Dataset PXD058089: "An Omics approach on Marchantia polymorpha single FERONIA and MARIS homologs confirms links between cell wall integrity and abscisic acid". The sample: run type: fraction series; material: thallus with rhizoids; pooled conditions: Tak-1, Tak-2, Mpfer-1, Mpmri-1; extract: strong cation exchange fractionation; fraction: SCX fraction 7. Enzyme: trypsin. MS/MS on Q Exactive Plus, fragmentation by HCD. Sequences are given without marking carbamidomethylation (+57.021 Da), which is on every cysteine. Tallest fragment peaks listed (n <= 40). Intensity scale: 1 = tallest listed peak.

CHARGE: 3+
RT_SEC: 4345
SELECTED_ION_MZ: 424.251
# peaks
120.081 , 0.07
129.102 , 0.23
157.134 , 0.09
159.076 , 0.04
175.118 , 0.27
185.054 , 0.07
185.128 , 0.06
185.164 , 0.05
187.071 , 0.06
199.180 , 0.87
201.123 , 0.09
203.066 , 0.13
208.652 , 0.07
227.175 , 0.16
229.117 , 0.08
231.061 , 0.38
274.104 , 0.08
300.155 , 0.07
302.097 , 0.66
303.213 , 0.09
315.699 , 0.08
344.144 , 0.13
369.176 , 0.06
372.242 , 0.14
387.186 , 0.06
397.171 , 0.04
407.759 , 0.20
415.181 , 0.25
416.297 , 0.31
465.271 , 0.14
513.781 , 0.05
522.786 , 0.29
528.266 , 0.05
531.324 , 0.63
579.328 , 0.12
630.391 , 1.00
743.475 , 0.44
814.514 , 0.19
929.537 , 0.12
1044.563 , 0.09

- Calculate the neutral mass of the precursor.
  The expression (m/z − 1.00728) × 3 evaluates to 1269.731 Da.

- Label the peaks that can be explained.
  y5 630.391
a2 199.180
int(DDA) 302.097
y4 531.324
y6 743.475
int(DD) 231.061
y3 416.297
y9^2+ 522.786
y1 175.118
int(LDDA) 415.181
y7^2+ 407.759
y7 814.514
b2 227.175
y6^2+ 372.242
y8^2+ 465.271
int(DD-CO) 203.066
int(LDD) 344.144
y8 929.537
y10^2+ 579.328
y2 303.213
int(LD-CO) 201.123
int(AL-CO) 157.134
y9 1044.563
y5^2+ 315.699
int(LD) 229.117
int(DAL) 300.155
y3^2+ 208.652
int(AL) 185.128
int(DA) 187.071
y9-H2O^2+ 513.781
b5 528.266
int(DA-CO) 159.076

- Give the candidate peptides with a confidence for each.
  LLDDALVDIKR, 99%

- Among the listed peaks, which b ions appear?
  b2 and b5.

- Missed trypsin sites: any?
  The count is 1, after K10.

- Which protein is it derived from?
  Fe2OG dioxygenase domain-containing protein (Mp_4g17030, A0AAF6BAQ3), residues 53 to 63; number of other genes with the same peptide: 1.

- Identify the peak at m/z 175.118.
  For m/z 175.118, the assignment is y1: the last residue (R), charge 1+.